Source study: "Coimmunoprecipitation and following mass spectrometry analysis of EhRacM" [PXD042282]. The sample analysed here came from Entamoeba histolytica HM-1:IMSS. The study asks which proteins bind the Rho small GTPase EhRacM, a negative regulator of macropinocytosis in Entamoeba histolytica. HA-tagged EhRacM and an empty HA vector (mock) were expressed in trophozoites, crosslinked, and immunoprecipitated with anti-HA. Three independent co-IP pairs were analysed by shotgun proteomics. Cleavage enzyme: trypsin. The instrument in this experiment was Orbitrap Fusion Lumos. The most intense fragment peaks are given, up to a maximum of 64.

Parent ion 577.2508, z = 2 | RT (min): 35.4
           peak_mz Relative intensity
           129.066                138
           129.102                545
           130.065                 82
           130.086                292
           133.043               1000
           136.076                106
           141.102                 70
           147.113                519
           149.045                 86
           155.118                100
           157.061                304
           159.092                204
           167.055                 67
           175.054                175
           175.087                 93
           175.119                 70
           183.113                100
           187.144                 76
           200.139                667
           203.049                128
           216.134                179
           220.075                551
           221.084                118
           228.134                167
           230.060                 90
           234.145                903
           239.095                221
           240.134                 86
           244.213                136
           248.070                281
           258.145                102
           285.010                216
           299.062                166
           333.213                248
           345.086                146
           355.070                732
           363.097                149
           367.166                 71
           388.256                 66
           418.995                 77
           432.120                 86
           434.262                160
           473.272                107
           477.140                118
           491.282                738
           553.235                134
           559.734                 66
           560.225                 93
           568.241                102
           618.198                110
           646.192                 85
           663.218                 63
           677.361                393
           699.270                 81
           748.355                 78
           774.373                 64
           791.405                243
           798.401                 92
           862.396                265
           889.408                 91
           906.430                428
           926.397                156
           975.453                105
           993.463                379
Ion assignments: {"129.10": "y(1)-H2O+", "130.09": "y(1)-NH3+", "133.04": "a(1)+", "147.11": "y(1)+", "159.09": "imm. W", "216.13": "y(2)-H2O+", "220.08": "a(2)+", "230.06": "b(2)-H2O+", "234.15": "y(2)+", "240.13": "GTV-H2O internal", "248.07": "b(2)+", "258.15": "GTV internal", "333.21": "y(3)+", "345.09": "b(3)-H2O+", "363.10": "b(3)+", "434.26": "y(4)+", "473.27": "y(5)-H2O+", "477.14": "b(4)+", "491.28": "y(5)+", "568.24": "p-H2O++", "646.19": "b(5)-NH3+", "663.22": "b(5)+", "677.36": "y(6)+", "774.37": "y(7)-NH3+", "791.41": "y(7)+", "889.41": "y(8)-NH3+", "906.43": "y(8)+", "975.45": "y(9)-H2O+", "993.46": "y(9)+"}
Candidate: C(cam)SDNWGTVSK, secure
PTMs: carbamidomethylation on C1 | Monoisotopic mass: 1152.4870 Da | Precursor error: +0.1 ppm | Bond coverage: 9 of 9 | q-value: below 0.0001 | Taxon: Entamoeba histolytica | Observed mass: 1152.487 Da | Order taken from the database: none